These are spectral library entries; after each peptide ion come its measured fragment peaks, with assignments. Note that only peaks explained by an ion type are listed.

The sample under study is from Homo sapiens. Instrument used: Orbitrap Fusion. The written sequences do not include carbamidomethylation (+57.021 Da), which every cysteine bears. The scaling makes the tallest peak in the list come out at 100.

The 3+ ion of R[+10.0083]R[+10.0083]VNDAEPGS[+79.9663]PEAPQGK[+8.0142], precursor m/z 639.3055
137.116 / 8 [y1-H2O]
155.127 / 4 [y1]
194.137 / 3 [y2-H2O]
212.148 / 16 [y2]
226.118 / 9 [int(PQ)]
227.102 / 3 [int(EP)]
283.140 / 3 [int(PQG)]
298.139 / 3 [int(AEP)]
323.180 / 4 [y3-NH3]
331.185 / 33 [b5 2+]
340.207 / 4 [y3]
366.703 / 4 [b6 2+]
367.700 / 3 [y7 2+]
419.248 / 5 [y4-H2O]
420.234 / 3 [y4-NH3]
430.725 / 5 [y9-H3PO4 2+]
431.225 / 37 [b7 2+]
437.259 / 34 [y4]
479.751 / 4 [b8 2+]
508.293 / 13 [y5]
528.236 / 3 [y10 2+]
542.773 / 57 [b10-H3PO4 2+]
606.645 / 100 [parent-H3PO4 3+]
633.300 / 4 [parent-H2O 3+]
655.820 / 29 [b12-H3PO4 2+]
661.362 / 5 [b5]
691.338 / 31 [b13-H3PO4 2+]
704.809 / 6 [b12 2+]
734.391 / 24 [y7]
740.333 / 7 [b13 2+]
803.405 / 4 [y8-H3PO4]
803.894 / 12 [b15-H3PO4 2+]
832.405 / 5 [b16-H3PO4 2+]
861.441 / 11 [b7]
957.484 / 9 [y10-H3PO4]
1055.462 / 5 [y10]
1084.533 / 5 [b10-H3PO4]
1157.562 / 3 [y12-H3PO4]
Chance of being right: 0.99

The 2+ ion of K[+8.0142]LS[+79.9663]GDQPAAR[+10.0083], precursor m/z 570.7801
185.126 / 7 [y1]
222.204 / 1 [a2]
250.199 / 19 [b2]
256.162 / 1 [y2]
319.220 / 4 [b3-H3PO4]
424.253 / 13 [y4]
453.738 / 1 [y9-H3PO4 2+]
491.268 / 5 [b5-H3PO4]
521.790 / 100 [parent-H3PO4 2+]
535.288 / 4 [y5-NH3]
552.312 / 23 [y5]
561.768 / 3 [parent-H2O 2+]
589.244 / 2 [b5]
619.329 / 3 [b6-H3PO4]
667.340 / 3 [y6]
717.307 / 2 [b6]
724.358 / 17 [y7]
793.380 / 42 [y8-H3PO4]
891.361 / 5 [y8]
906.463 / 24 [y9-H3PO4]
Chance of being right: 0.99